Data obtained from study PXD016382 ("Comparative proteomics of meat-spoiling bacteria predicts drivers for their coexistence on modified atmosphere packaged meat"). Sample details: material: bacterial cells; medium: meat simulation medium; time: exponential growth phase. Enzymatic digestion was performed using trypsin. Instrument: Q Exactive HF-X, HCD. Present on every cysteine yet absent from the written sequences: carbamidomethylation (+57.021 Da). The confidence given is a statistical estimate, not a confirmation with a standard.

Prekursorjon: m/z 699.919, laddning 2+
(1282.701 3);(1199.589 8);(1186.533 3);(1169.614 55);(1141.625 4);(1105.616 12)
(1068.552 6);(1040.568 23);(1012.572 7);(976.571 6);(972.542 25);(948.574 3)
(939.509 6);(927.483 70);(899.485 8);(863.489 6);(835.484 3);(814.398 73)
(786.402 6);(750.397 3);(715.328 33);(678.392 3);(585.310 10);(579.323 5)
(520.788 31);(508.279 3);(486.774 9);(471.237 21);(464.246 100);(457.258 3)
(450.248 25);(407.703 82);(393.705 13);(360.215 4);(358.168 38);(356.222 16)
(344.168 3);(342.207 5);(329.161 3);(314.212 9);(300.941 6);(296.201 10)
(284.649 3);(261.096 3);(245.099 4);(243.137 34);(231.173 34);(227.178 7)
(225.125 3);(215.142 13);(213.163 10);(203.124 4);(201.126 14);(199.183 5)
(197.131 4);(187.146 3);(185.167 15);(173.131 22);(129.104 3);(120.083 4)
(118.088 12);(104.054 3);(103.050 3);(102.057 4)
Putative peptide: LVTLPTLNQMIR 0.80
Precursor neutral mass: 1397.823 Da
Peak annotations: y8 (972.542), y8²⁺ (486.774), b2 (213.163), b3 (314.212), y10-NH3 (1169.614), y10-NH3²⁺ (585.310), b3-H2O (296.201), b8-NH3 (835.484), a2 (185.167), M immonium (104.054)